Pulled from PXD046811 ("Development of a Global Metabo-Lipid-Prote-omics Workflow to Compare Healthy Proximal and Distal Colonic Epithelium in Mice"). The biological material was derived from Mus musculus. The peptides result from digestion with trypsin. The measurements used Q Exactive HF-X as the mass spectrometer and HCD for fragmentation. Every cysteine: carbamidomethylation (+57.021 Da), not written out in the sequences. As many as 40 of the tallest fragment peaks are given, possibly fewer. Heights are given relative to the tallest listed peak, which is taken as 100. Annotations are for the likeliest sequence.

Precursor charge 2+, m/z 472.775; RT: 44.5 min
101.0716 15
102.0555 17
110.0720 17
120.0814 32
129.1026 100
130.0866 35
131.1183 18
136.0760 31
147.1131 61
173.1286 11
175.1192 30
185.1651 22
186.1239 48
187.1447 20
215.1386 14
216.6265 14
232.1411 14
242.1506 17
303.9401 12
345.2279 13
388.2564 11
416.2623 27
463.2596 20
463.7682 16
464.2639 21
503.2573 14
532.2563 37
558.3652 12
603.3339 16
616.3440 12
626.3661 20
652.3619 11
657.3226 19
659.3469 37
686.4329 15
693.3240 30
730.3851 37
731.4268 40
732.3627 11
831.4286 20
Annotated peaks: y1 +K (147.1131), y5 (603.3339), y6 +K (731.4268), y1-H2O (129.1026), y1-NH3 (130.0866), a2 (186.1239), precursor-H2O 2+ (463.7682), precursor-NH3 2+ (464.2639)
Assignment: NVKDDLLK (90%)
Modifications: none; Molecular formula: C41H73N11O14; Monoisotopic mass: 943.5338 Da; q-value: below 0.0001; Order not shown by the fragments: N1-V2, D4-L7